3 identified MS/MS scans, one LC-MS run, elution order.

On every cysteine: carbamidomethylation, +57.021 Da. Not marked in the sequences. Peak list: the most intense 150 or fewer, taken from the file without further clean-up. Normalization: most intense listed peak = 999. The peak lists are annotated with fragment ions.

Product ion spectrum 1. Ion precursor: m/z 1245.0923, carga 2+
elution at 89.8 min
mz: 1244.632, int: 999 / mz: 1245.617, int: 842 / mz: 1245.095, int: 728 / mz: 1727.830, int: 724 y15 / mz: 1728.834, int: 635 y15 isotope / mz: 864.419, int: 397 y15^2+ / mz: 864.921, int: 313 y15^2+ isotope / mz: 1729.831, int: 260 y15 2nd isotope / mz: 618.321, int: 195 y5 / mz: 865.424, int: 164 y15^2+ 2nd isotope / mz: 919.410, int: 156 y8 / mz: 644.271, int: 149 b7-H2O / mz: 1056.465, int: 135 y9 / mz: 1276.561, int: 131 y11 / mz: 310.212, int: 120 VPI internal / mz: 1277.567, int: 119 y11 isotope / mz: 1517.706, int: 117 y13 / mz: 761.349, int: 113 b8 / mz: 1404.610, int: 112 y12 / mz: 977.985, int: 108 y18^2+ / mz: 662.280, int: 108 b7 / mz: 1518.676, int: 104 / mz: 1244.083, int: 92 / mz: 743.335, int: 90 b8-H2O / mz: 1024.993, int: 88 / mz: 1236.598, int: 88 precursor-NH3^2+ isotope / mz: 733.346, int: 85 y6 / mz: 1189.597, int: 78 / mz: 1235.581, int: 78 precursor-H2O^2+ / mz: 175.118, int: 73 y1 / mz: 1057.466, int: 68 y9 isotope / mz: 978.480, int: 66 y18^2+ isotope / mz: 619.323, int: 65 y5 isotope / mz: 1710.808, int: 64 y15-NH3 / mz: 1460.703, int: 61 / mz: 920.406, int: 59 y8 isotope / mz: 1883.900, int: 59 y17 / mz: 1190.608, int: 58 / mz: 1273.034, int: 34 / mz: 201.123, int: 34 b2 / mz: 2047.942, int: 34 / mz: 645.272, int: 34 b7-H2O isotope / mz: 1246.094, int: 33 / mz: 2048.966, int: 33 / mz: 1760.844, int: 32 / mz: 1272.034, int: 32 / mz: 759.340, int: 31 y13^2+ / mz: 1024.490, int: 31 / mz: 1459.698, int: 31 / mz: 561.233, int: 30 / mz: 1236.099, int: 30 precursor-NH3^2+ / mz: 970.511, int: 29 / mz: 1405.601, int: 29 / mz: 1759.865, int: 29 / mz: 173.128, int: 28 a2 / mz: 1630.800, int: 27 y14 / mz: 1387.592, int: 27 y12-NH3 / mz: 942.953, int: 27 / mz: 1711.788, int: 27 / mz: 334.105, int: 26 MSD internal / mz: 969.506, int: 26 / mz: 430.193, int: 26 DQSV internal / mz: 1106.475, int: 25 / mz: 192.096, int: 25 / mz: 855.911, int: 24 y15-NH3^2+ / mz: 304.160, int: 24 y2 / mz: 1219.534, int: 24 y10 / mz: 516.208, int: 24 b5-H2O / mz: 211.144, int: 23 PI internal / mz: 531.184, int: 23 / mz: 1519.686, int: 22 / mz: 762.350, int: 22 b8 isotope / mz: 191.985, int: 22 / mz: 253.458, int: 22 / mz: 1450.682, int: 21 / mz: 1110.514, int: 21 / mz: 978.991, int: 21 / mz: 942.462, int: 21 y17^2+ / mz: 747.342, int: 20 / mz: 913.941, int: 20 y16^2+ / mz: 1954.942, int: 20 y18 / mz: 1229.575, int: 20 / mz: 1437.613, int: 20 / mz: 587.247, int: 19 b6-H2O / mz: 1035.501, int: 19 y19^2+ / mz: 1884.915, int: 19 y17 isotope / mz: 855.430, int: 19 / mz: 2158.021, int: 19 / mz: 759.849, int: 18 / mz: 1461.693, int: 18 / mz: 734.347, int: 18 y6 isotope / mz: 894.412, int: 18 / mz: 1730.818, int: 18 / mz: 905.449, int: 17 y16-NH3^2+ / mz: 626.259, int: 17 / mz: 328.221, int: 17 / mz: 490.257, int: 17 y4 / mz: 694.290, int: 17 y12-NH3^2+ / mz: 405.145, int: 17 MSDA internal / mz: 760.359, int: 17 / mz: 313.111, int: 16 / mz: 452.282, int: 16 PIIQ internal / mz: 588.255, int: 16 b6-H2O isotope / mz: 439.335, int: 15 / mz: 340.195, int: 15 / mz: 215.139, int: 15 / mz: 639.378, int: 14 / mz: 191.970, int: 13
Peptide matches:
1. SIMSDAGVPIIQGYHGEDQSVER via the M+1 peak	99%
Species: Nematostella vectensis

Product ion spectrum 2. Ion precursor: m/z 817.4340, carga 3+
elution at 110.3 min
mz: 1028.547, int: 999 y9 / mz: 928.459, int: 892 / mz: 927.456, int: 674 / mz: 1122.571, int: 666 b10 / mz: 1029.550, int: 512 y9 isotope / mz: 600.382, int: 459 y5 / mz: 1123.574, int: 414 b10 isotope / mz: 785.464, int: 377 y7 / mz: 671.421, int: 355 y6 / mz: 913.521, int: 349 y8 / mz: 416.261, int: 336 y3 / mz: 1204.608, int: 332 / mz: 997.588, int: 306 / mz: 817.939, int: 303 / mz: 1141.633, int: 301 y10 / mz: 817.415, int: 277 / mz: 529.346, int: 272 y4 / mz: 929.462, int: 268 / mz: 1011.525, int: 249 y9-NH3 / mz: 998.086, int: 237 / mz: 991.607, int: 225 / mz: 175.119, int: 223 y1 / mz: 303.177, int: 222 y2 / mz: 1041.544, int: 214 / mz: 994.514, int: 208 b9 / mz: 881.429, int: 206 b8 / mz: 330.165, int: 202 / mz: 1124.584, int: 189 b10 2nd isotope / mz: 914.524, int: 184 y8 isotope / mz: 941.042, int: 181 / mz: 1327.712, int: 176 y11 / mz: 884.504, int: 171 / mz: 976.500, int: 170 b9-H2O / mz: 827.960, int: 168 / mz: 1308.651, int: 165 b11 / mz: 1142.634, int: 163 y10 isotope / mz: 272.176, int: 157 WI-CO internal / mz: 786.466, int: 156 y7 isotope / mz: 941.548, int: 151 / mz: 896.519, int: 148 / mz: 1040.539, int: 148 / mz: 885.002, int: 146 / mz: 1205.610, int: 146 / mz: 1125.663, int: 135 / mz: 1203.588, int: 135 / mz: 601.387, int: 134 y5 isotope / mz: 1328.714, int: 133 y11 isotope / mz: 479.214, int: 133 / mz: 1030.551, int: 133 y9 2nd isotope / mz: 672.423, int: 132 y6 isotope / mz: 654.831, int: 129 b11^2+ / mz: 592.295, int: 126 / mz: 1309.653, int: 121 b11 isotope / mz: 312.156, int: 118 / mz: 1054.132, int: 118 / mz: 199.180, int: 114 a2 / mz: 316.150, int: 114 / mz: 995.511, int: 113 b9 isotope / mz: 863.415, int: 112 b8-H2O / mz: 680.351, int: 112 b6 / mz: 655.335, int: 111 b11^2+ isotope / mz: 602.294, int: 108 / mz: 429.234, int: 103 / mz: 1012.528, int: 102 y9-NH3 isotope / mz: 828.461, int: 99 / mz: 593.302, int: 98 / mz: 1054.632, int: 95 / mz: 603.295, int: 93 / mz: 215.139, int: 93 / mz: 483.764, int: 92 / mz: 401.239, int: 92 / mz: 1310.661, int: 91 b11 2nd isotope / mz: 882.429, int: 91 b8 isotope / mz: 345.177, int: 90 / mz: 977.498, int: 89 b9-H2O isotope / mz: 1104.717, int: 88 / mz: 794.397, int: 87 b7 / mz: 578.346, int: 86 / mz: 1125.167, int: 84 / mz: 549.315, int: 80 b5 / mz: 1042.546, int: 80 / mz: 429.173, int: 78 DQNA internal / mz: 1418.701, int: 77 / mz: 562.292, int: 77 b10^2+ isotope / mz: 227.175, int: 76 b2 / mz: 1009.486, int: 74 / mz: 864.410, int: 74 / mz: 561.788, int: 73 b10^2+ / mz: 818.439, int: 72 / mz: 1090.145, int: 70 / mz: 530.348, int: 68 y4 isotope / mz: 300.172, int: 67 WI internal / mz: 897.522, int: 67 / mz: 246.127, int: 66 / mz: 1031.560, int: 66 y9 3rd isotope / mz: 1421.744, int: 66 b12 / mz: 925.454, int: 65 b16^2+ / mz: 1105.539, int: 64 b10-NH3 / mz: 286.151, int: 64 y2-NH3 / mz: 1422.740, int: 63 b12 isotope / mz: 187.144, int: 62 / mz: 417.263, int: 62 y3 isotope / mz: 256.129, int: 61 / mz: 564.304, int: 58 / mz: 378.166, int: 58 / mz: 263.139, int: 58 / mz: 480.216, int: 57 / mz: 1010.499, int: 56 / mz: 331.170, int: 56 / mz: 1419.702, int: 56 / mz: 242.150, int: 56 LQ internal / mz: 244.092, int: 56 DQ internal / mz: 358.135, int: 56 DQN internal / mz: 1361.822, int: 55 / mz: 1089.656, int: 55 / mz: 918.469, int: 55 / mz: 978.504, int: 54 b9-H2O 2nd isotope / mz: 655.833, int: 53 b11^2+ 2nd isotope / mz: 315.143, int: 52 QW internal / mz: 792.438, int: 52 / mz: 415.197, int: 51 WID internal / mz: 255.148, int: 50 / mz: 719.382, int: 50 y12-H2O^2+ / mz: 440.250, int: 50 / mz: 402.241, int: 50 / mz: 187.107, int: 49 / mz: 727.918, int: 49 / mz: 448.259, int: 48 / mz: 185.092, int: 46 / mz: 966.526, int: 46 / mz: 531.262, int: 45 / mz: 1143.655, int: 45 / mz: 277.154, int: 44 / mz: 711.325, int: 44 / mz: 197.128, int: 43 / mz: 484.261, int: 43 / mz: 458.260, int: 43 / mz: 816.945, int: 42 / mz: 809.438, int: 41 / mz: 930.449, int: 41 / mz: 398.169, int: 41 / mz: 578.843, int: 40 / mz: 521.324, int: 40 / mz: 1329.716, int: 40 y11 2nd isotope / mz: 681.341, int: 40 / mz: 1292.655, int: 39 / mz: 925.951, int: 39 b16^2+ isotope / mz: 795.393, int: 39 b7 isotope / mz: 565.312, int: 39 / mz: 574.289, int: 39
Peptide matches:
1. ILNAHMNSLQWIDQNAALLQR via the M+1 peak	99%
Species: Nematostella vectensis

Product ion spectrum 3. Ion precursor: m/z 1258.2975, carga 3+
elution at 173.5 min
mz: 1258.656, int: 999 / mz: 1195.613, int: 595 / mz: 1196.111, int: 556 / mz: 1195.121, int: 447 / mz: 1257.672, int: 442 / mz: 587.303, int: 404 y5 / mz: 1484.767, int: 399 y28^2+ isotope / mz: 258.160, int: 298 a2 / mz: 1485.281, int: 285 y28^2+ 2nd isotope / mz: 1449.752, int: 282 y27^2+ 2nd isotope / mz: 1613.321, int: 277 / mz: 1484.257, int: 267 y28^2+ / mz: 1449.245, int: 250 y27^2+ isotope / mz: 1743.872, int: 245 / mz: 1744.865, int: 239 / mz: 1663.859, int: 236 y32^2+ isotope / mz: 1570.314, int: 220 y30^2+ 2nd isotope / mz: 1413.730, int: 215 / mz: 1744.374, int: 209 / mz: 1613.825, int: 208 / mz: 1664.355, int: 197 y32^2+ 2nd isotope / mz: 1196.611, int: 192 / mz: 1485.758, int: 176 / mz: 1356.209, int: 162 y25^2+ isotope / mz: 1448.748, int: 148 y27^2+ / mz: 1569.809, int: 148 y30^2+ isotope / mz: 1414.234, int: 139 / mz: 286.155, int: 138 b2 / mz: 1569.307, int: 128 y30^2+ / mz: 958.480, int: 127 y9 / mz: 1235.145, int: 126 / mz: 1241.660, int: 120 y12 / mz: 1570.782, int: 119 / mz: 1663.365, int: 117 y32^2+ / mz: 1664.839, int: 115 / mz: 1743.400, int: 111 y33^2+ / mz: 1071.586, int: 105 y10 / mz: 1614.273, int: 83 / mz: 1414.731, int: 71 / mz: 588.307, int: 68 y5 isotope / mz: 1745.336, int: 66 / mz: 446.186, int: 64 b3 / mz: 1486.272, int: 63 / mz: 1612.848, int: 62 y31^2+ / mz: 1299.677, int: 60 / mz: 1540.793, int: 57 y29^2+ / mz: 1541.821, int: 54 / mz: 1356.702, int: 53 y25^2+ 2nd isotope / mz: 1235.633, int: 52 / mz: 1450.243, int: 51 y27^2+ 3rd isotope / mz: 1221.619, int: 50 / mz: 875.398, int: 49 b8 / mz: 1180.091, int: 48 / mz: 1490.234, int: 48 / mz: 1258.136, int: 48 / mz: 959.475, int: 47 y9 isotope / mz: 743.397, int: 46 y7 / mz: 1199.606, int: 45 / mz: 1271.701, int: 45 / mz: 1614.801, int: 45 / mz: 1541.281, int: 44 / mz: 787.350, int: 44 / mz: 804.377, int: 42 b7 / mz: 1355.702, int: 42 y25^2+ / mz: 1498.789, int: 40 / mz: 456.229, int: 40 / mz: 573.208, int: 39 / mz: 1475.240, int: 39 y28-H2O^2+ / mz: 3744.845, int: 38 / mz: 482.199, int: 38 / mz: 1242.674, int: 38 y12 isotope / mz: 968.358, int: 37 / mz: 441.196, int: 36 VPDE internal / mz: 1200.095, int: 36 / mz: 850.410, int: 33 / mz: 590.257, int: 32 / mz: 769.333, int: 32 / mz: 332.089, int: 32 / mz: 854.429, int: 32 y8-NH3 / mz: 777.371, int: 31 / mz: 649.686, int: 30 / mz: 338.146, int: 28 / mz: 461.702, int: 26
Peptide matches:
1. WVCTSGLAADLEATDEIAREVLEGIISQGVPDEVK via the M+2 peak	90%
Species: Nematostella vectensis

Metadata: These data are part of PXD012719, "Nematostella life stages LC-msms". The biological material was derived from Nematostella vectensis. The peptides come from proteins digested with trypsin. Precursors were fragmented using HCD; instrument: Q Exactive.